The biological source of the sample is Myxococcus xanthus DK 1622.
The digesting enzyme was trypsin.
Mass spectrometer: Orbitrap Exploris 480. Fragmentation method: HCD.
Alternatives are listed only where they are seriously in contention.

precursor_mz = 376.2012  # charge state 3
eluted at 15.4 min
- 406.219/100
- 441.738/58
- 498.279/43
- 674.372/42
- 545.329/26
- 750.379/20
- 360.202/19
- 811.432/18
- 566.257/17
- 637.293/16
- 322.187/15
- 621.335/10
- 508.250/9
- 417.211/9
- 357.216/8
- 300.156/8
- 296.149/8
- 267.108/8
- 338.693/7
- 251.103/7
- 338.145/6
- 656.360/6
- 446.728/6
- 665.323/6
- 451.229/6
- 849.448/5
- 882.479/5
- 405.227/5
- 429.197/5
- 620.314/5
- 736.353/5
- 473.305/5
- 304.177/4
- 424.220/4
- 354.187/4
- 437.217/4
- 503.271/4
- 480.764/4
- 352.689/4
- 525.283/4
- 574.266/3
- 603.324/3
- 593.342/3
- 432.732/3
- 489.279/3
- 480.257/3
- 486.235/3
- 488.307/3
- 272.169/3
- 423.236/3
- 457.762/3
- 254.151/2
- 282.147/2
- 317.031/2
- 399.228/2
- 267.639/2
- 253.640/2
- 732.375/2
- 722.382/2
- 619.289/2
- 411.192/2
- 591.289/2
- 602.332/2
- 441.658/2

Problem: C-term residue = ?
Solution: Lysine (K)

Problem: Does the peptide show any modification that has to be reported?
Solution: None to report.

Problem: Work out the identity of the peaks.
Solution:
internal HE	267.108
internal EGL-H2O	282.147
internal EGL	300.156
internal LAH	322.187
internal AHE	338.145
y3-H2O	357.216
y7^2+	406.219
internal EGLE	429.197
y8-H2O^2+	432.732
internal HEGL	437.217
y8^2+	441.738
internal LAHE	451.229
y4	488.307
y9-H2O^2+	489.279
y9^2+	498.279
y5	545.329
y6-H2O	656.360
y6	674.372
y7	811.432

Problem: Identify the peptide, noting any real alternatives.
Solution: MLAHEGLEVK - high, 99%

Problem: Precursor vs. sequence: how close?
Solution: m/z (calc) = 376.2024; error = -3.1 ppm.

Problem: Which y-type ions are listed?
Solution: y4, y5, y6, y7, y8 and y9.

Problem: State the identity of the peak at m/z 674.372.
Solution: The ion y6 accounts for m/z 674.372: the last 6 residues (EGLEVK), charge 1+.

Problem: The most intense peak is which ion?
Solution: m/z 406.219 is assigned as y7^2+, that is, the last 7 residues (HEGLEVK), charge 2+.